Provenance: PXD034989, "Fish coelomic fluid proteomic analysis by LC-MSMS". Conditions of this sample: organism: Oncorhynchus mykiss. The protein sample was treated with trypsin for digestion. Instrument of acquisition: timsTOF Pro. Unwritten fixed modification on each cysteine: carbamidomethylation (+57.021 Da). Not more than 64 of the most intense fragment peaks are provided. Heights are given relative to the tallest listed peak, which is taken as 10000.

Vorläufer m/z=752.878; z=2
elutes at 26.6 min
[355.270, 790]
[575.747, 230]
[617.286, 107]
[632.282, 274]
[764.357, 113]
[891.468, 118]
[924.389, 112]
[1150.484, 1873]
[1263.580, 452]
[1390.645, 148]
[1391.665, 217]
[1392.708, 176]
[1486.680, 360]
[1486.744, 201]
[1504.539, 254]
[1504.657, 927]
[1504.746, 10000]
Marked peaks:
| m/z | ion |
|---|---|
| 617.286 | y5 |
| 764.357 | y6 +F |
| 924.389 | y7 +C |
| 1150.484 | y9 +PE |
| 575.747 | y9++ |
| 1263.580 | y10 +I |
| 632.282 | y10++ |
| 1391.665 | y11 +K |
| 355.270 | b3 +LKI |
| 1504.746 | p |
Top candidate: LKIPECFEEPSR (confidence 0.99)
Modifications: only the fixed ones; Chemical formula: C66H105N17O21S; Calculated monoisotopic mass: 1503.7392 Da; Explained intensity: 87%; Cleavages seen: 6 of 11; Order not shown by the fragments: P4-E5, E8-R12